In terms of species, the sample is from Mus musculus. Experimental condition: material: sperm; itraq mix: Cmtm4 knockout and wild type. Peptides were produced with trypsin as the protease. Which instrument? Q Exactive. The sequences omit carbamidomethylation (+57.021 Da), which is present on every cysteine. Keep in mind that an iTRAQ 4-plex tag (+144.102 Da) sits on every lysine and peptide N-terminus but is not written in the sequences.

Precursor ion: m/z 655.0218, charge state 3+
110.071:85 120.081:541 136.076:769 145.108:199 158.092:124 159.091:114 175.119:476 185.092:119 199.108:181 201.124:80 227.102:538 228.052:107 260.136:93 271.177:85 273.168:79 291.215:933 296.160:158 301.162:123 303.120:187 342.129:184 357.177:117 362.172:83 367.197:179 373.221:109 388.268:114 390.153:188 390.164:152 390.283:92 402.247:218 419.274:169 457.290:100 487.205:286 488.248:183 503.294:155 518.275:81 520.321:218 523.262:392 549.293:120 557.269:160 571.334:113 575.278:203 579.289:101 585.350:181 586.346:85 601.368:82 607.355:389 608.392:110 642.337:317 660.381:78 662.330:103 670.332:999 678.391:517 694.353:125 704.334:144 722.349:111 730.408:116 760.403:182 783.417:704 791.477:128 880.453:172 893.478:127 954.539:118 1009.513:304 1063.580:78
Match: TYNFLPEYLASTQK
Confidence: fairly confident, 90%
Mods: only the fixed ones | Calculated monoisotopic mass: 1962.0342 Da | Precursor mass error: +4.8 ppm | Matched intensity: 58% | Cleavages seen: 10 of 13 | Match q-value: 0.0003 | From protein: Leukocyte elastase inhibitor A (Serpinb1a, Q9D154) | Location: 97-110 | Taxon: Mus musculus | Residues the ladder does not order: T1-N3, P6-E7
Identified fragments:
120.081: immonium F
136.076: immonium Y
145.108: intact tag
199.108: int(PE-CO)
227.102: int(PE)
291.215: y1
390.164: int(PEY)
402.247: y2-NH3
419.274: y2
503.294: y3-NH3
520.321: y3
523.262: b3
607.355: y4
642.337: a4
660.381: y5-H2O
670.332: b4
678.391: y5
783.417: b5
791.477: y6
954.539: y7
1009.513: b7